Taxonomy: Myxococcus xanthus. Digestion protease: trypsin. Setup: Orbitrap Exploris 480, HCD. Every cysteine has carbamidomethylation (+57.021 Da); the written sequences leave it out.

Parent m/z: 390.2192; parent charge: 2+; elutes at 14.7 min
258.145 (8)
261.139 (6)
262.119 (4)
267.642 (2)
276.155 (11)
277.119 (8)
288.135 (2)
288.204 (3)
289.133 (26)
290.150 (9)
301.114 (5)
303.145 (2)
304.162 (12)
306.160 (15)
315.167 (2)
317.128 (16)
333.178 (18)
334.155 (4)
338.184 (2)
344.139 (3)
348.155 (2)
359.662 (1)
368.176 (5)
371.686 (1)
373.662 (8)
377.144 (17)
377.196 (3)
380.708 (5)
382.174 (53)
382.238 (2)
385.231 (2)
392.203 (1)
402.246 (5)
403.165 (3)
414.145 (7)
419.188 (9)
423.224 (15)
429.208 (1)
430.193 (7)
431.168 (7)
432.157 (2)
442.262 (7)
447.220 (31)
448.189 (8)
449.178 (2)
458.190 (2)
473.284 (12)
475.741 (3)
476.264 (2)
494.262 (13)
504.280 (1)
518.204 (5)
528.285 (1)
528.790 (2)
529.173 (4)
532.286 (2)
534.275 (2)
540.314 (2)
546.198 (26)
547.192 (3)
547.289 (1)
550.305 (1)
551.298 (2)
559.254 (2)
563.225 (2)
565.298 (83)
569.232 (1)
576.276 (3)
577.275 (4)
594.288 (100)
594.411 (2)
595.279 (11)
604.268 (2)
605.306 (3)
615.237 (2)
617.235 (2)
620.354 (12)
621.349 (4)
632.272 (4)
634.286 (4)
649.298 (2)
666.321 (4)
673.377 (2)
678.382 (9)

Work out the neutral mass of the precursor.
The neutral mass is 778.424 Da, from (m/z − 1.00728) × 2.

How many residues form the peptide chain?
The peptide is 7 residues long.

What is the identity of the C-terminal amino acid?
K, lysine.

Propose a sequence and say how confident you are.
TLAAFEK
Confidence: confident, 99%

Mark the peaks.
258.145 -> y2-H2O, 276.155 -> y2, 290.150 -> internal AAF, 348.155 -> internal AFE, 423.224 -> y3, 494.262 -> y4, 504.280 -> b5, 547.289 -> y5-H2O, 565.298 -> y5, 678.382 -> y6

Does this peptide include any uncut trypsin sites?
It has none.

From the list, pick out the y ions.
y2, y3, y4, y5 and y6.

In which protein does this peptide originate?
Inositol-3-phosphate synthase (BHS09_02200, A0AAE6FVG2), residues 183 to 189; the same sequence is also encoded elsewhere (other genes: 1).

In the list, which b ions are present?
b5.